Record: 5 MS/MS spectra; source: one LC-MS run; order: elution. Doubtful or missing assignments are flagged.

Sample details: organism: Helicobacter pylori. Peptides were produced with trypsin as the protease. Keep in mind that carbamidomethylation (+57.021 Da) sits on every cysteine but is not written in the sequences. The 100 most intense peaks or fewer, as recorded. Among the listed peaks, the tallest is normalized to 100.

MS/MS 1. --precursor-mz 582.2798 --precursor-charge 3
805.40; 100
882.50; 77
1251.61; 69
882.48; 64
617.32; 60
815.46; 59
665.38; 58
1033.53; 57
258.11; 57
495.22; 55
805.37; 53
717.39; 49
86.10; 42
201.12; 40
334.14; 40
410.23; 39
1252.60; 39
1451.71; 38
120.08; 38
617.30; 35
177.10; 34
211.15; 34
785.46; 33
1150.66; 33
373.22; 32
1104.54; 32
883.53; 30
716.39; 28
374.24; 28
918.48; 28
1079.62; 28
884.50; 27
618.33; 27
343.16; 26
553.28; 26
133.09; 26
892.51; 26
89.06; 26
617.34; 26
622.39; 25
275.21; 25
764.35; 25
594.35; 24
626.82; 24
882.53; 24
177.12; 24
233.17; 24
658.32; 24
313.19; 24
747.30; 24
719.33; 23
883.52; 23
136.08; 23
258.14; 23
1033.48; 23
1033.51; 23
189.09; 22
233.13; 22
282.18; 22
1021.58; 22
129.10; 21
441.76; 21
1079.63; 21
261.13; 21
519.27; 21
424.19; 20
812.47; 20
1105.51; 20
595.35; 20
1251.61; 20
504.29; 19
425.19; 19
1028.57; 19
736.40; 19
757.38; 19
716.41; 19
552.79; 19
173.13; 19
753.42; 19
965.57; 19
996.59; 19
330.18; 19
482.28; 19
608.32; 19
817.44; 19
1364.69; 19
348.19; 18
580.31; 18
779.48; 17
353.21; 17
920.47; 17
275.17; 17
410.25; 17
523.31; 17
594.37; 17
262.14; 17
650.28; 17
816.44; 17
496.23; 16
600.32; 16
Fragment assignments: no ion series assigned
Proposed peptides: unassigned

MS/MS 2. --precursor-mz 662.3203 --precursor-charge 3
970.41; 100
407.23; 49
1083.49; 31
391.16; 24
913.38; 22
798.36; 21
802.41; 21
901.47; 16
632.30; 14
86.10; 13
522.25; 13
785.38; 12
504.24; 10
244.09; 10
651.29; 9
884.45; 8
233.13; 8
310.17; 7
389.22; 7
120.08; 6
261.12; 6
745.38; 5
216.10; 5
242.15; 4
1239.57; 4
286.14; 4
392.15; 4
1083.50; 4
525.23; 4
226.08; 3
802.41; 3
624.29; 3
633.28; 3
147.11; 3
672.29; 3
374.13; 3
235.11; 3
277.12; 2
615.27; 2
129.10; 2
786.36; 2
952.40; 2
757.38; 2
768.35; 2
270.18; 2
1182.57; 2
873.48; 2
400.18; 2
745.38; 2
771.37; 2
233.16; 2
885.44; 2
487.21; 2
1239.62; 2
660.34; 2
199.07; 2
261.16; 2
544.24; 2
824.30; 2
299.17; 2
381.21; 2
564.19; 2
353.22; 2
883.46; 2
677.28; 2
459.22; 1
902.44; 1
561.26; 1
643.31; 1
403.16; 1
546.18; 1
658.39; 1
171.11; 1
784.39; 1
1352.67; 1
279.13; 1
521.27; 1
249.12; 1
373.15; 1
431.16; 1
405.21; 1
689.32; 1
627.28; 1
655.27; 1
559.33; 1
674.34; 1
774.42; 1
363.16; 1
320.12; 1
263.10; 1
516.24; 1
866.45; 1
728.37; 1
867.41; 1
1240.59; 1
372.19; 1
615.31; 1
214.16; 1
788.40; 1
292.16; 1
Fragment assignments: imm F at 120.08, y1 at 147.11, int(LG) at 171.11, int(LQ-28) at 214.16, a2 at 216.10, b2-18 at 226.08, int(PY-28) at 233.13, int(FL-28) at 233.16, int(DF-28) at 235.11, int(LQ) at 242.15, b2 at 244.09, int(EF-28) at 249.12, int(PY) at 261.12, int(FL) at 261.16, int(DF) at 263.10, int(LGV) at 270.18, int(EF) at 277.12, int(LGD) at 286.14, y2-18 at 292.16, int(QLG) at 299.17, y2 at 310.17, int(GDF) at 320.12, a3 at 363.16, b3-18 at 373.15, b3-17 at 374.13, y3-18 at 389.22, b3 at 391.16, y3 at 407.23, b4-17 at 487.21, b4 at 504.24, y4 at 522.25, b5-17 at 615.27, b5 at 632.30, y5-18 at 633.28, y5 at 651.29, b6-17 at 728.37, b6 at 745.38, b7-18 at 784.39, b7-17 at 785.38, y14-18^2 at 788.40, y6 at 798.36, b7 at 802.41, a8 at 873.48, b8-18 at 883.46, b8-17 at 884.45, b8 at 901.47, y7 at 913.38, y8-18 at 952.40, y8 at 970.41, y9 at 1083.50, y10 at 1182.57, y11 at 1239.57, y12 at 1352.67
Proposed peptides:
  NEFLQLGVLGDFEDPYK at M+1	high
Backbone bonds with an ion: 15 of 16

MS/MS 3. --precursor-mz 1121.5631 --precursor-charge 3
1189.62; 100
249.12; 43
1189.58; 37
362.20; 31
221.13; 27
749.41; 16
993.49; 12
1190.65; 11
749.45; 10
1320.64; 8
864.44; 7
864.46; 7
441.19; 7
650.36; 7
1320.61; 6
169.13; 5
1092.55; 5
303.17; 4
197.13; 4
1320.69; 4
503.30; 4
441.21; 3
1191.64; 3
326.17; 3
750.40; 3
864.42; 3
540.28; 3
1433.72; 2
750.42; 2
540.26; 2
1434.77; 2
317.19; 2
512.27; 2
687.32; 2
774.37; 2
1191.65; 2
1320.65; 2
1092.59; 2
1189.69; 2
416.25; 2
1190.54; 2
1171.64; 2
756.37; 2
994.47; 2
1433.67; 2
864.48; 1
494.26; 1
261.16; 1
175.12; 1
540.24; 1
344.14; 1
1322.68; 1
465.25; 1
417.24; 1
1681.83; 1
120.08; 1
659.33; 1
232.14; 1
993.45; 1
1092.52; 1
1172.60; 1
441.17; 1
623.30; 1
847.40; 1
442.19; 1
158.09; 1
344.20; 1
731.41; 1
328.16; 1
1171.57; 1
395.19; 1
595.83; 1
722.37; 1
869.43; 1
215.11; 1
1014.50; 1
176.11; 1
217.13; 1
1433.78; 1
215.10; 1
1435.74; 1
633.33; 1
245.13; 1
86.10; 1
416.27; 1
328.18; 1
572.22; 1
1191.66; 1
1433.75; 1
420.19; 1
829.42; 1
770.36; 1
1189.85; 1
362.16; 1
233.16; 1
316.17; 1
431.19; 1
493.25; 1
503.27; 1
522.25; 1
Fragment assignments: no ion series assigned
Proposed peptides: unidentified

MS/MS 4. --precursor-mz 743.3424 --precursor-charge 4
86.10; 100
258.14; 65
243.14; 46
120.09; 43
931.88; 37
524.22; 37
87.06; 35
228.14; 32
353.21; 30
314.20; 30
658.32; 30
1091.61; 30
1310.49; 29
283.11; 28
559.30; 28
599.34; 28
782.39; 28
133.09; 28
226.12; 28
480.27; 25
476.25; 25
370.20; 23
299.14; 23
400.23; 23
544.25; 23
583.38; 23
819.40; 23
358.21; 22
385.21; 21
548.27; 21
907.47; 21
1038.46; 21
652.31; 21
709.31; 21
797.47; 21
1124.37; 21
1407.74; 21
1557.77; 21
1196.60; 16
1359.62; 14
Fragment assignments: no ion series assigned
Proposed peptides: unassigned

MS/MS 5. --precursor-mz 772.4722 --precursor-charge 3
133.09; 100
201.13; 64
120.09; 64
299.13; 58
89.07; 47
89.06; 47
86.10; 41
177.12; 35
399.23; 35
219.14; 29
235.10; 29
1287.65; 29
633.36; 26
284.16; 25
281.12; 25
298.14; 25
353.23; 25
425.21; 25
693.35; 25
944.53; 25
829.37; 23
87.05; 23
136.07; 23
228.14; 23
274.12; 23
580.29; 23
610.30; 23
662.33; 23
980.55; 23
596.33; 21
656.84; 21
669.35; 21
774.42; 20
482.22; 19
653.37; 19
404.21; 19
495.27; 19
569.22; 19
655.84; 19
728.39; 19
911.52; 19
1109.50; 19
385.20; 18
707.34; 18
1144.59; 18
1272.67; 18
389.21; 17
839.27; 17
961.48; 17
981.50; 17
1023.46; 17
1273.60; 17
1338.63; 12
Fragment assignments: no ion series assigned
Proposed peptides: no peptide assigned